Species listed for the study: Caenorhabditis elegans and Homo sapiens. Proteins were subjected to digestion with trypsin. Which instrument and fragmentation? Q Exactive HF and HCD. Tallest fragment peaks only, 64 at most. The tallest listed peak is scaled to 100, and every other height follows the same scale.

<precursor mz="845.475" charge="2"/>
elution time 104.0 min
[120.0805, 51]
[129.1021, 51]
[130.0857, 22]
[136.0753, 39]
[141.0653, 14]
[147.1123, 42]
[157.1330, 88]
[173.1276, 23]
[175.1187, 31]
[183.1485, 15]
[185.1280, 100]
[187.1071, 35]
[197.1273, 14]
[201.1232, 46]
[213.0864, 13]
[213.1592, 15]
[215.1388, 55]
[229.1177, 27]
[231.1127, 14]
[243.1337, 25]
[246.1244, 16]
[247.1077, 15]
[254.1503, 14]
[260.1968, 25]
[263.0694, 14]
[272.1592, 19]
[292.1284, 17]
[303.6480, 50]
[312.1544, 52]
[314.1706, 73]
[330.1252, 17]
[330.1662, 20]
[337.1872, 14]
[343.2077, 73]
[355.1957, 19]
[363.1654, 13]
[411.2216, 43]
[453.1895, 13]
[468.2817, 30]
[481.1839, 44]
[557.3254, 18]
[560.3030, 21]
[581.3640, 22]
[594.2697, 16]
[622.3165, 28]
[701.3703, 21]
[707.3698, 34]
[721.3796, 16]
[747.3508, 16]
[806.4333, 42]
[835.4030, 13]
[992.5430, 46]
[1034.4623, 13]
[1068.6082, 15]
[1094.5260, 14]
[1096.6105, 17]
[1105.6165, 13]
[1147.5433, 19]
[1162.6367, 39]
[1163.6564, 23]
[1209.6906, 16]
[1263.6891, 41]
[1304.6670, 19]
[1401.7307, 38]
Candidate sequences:
- ALELTGLK(cm)VFGNEIK	0.75
- other	0.25
Observed mass: 1688.935 Da
Fragment annotation: 120.0805 is immonium F, 129.1021 is y1-H2O, 130.0857 is y1-NH3, 147.1123 is y1, 157.1330 is a2, 185.1280 is b2, 254.1503 is internal LTG-H2O, 260.1968 is y2, 272.1592 is internal LTG, 314.1706 is b3, 560.3030 is y5, 707.3698 is y6, 806.4333 is y7, 992.5430 is y8, 1105.6165 is y9, 1162.6367 is y10, 1263.6891 is y11